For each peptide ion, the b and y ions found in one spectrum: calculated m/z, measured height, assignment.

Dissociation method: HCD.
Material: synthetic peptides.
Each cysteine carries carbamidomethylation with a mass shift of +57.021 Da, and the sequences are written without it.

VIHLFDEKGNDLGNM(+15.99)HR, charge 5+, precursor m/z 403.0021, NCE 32
* (156.593 11) [y2²⁺]
* (175.119 95) [y1]
* (230.110 12) [y3²⁺]
* (287.132 10) [y4²⁺]
* (312.178 80) [y2]
* (315.642 41) [y5²⁺]
* (350.219 74) [b3]
* (372.185 33) [y6²⁺]
* (386.521 2) [y10³⁺]
* (429.698 7) [y7²⁺]
* (459.213 26) [y3]
* (463.303 10) [b4]
* (486.719 7) [y8²⁺]
* (515.230 19) [y9²⁺]
* (516.900 2) [y13³⁺]
* (567.275 42) [b15³⁺]
* (573.256 30) [y4]
* (579.278 14) [y10²⁺]
* (630.278 100) [y5]
* (643.799 9) [y11²⁺]
* (701.312 15) [y12²⁺]
* (725.398 2) [b6]
* (743.362 32) [y6]
* (774.847 10) [y13²⁺]
* (858.389 7) [y7]
* (1029.453 16) [y9]

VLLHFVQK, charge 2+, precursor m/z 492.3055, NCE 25
* (147.113 26) [y1]
* (213.160 74) [b2]
* (275.171 8) [y2]
* (326.244 9) [b3]
* (329.687 19) [y5²⁺]
* (374.240 9) [y3]
* (386.229 91) [y6²⁺]
* (442.771 54) [y7²⁺]
* (463.303 12) [b4]
* (521.308 26) [y4]
* (610.371 13) [b5]
* (658.367 68) [y5]
* (709.440 19) [b6]
* (771.451 100) [y6]
* (837.498 26) [b7]
* (884.535 12) [y7]

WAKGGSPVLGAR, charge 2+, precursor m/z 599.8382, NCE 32
* (175.119 10) [y1]
* (258.124 6) [b2]
* (303.178 6) [y3]
* (306.695 2) [y6²⁺]
* (386.219 2) [b3]
* (443.240 4) [b4]
* (471.280 70) [y10²⁺]
* (500.262 1) [b5]
* (506.799 21) [y11²⁺]
* (587.294 2) [b6]
* (612.383 21) [y6]
* (699.415 5) [y7]
* (756.436 15) [y8]
* (813.458 100) [y9]
* (941.553 25) [y10]
* (1012.590 10) [y11]

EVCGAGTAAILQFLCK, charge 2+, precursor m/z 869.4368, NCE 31
* (147.113 18) [y1]
* (229.118 14) [b2]
* (307.143 65) [y2]
* (389.149 15) [b3]
* (420.228 32) [y3]
* (446.170 6) [b4]
* (517.208 8) [b5]
* (567.296 68) [y4]
* (574.229 5) [b6]
* (695.354 41) [y5]
* (808.439 87) [y6]
* (817.351 7) [b9]
* (921.523 40) [y7]
* (992.560 77) [y8]
* (1063.597 62) [y9]
* (1164.645 31) [y10]
* (1221.666 100) [y11]
* (1292.703 24) [y12]
* (1349.725 45) [y13]
* (1509.755 15) [y14]

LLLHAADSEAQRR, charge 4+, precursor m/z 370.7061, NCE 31
* (175.119 26) [y1]
* (227.175 5) [b2]
* (265.662 11) [y4²⁺]
* (373.699 37) [y6²⁺]
* (380.855 100) [y10³⁺]
* (418.550 11) [y11³⁺]
* (431.212 7) [y7²⁺]
* (456.244 4) [y12³⁺]
* (466.731 24) [y8²⁺]
* (502.249 94) [y9²⁺]
* (570.779 38) [y10²⁺]
* (627.321 7) [y11²⁺]

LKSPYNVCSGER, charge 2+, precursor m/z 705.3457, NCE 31
* (175.119 41) [y1]
* (242.186 39) [b2]
* (329.218 28) [b3]
* (448.215 9) [y4]
* (541.240 24) [y9²⁺]
* (584.756 27) [y10²⁺]
* (608.246 22) [y5]
* (648.804 13) [y11²⁺]
* (707.314 9) [y6]
* (821.357 23) [y7]
* (984.420 16) [y8]
* (1081.473 92) [y9]
* (1168.505 100) [y10]

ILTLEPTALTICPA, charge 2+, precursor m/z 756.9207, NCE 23
* (187.108 100) [y2]
* (227.175 3) [b2]
* (328.223 3) [b3]
* (347.138 44) [y3]
* (441.307 1) [b4]
* (460.222 2) [y4]
* (561.270 6) [y5]
* (570.350 11) [b5]
* (674.354 4) [y6]
* (768.450 1) [b7]
* (839.487 8) [b8]
* (943.492 17) [y9]
* (952.571 11) [b9]
* (1053.619 8) [b10]
* (1072.534 2) [y10]
* (1166.703 6) [b11]
* (1185.618 1) [y11]
* (1326.734 22) [b12]

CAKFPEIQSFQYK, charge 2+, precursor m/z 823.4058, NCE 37
* (147.113 31) [y1]
* (232.075 75) [b2]
* (310.176 63) [y2]
* (360.170 39) [b3]
* (438.235 20) [y3]
* (507.238 100) [b4]
* (570.290 15) [y9²⁺]
* (585.303 25) [y4]
* (672.335 45) [y5]
* (800.394 19) [y6]
* (1042.520 17) [y8]
* (1139.573 90) [y9]
* (1286.642 20) [y10]

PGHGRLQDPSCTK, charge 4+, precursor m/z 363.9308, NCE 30
* (147.113 17) [y1]
* (155.081 7) [b2]
* (206.787 4) [b6³⁺]
* (248.160 23) [y2]
* (249.473 11) [b7³⁺]
* (253.135 12) [b5²⁺]
* (287.816 30) [b8³⁺]
* (292.140 7) [b3]
* (296.642 13) [y5²⁺]
* (309.677 7) [b6²⁺]
* (373.706 27) [b7²⁺]
* (408.191 39) [y3]
* (431.220 100) [b8²⁺]
* (479.746 4) [b9²⁺]
* (495.223 39) [y4]
* (592.276 21) [y5]
* (861.433 3) [b8]

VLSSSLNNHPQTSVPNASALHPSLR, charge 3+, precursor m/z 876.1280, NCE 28
* (175.119 6) [y1]
* (213.160 33) [b2]
* (300.192 7) [b3]
* (305.177 5) [y5²⁺]
* (361.719 1) [y6²⁺]
* (375.235 2) [y3]
* (397.238 1) [y7²⁺]
* (440.754 5) [y8²⁺]
* (472.288 42) [y4]
* (474.256 1) [b5]
* (476.272 5) [y9²⁺]
* (525.272 1) [b10²⁺]
* (533.294 4) [y10²⁺]
* (581.820 100) [y11²⁺]
* (587.340 1) [b6]
* (609.347 23) [y5]
* (631.354 5) [y12²⁺]
* (639.826 4) [b12²⁺]
* (683.341 5) [b13²⁺]
* (722.431 10) [y6]
* (732.876 2) [b14²⁺]
* (793.468 11) [y7]
* (815.426 2) [b8]
* (837.950 11) [y16²⁺]
* (873.942 3) [b17²⁺]
* (880.500 21) [y8]
* (906.479 4) [y17²⁺]
* (951.537 10) [y9]
* (952.485 11) [b9]
* (963.501 5) [y18²⁺]
* (1020.522 8) [y19²⁺]
* (1065.580 9) [y10]
* (1077.064 8) [y20²⁺]
* (1078.048 7) [b21²⁺]
* (1120.580 9) [y21²⁺]
* (1162.633 67) [y11]
* (1164.096 8) [y22²⁺]
* (1177.596 5) [b11]
* (1207.612 49) [y23²⁺]
* (1261.701 2) [y12]
* (1264.154 4) [y24²⁺]
* (1365.676 7) [b13]
* (1449.781 3) [y14]
* (1464.744 27) [b14]
* (1674.892 5) [y16]

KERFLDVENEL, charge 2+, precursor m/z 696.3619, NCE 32
* (132.102 16) [y1]
* (375.187 12) [y3]
* (395.216 16) [b6²⁺]
* (444.751 20) [b7²⁺]
* (509.272 35) [b8²⁺]
* (561.314 7) [b4]
* (566.293 57) [b9²⁺]
* (630.815 56) [b10²⁺]
* (674.398 23) [b5]
* (789.425 88) [b6]
* (888.494 39) [b7]
* (1017.536 100) [b8]
* (1131.579 52) [b9]
* (1260.622 10) [b10]

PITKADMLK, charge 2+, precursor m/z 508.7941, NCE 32
* (147.113 36) [y1]
* (211.144 35) [b2]
* (260.197 9) [y2]
* (312.192 11) [b3]
* (313.679 1) [b6²⁺]
* (353.202 2) [y6²⁺]
* (379.199 3) [b7²⁺]
* (391.237 16) [y3]
* (403.726 8) [y7²⁺]
* (435.741 1) [b8²⁺]
* (440.287 3) [b4]
* (460.268 12) [y8²⁺]
* (506.264 8) [y4]
* (511.324 2) [b5]
* (577.301 23) [y5]
* (626.351 10) [b6]
* (705.396 18) [y6]
* (757.391 9) [b7]
* (806.444 100) [y7]
* (870.475 8) [b8]
* (919.528 20) [y8]

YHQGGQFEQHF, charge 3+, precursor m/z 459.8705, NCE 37
* (166.086 100) [y1]
* (301.130 97) [b2]
* (303.145 89) [y2]
* (429.188 34) [b3]
* (431.204 12) [y3]
* (486.210 7) [b4]
* (543.231 31) [b5]
* (560.246 46) [y4]
* (671.290 11) [b6]
* (707.315 11) [y5]